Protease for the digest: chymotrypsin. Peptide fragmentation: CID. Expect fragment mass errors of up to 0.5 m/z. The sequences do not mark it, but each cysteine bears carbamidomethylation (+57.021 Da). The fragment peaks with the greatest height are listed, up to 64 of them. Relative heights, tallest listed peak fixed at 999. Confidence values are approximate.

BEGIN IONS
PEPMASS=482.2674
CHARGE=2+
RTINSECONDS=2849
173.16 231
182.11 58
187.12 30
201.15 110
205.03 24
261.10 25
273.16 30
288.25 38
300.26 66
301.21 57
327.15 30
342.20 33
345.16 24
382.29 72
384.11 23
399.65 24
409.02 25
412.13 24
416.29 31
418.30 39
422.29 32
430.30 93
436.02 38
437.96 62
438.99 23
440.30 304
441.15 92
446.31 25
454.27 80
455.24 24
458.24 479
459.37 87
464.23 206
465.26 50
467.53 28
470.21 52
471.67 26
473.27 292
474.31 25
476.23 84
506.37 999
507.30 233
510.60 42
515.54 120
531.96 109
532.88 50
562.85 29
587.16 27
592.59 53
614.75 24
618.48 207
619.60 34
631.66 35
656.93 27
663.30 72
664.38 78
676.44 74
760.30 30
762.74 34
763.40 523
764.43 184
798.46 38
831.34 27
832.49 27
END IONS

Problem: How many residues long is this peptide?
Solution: Peptide length = 9 residues.

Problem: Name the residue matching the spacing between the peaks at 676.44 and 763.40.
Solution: A residue mass of 87.03, that of serine (S), matches the observed gap of 86.96.

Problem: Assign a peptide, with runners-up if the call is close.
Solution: SISGIPSRF
Confidence: confident

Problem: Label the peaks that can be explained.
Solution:
* 506.37 = y4
* 676.44 = y6
* 763.40 = y7
* 201.15 = b2
* 288.25 = b3
* 345.16 = b4
* 458.24 = b5
* 798.46 = b8
* 327.15 = b4-18
* 440.30 = b5-18
* 173.16 = a2
* 473.27 = prec-18^2
* 441.15 = b5-18 iso1
* 459.37 = b5 iso1
* 507.30 = y4 iso1
* 764.43 = y7 iso1

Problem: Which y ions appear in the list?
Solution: y4, y6 and y7.

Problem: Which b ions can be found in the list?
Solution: b2, b3, b4, b5 and b8.

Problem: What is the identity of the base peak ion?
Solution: m/z 506.37: y4, the last 4 residues (PSRF), charge 1+.

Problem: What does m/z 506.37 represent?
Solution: m/z 506.37 is assigned as y4, that is, the last 4 residues (PSRF), charge 1+.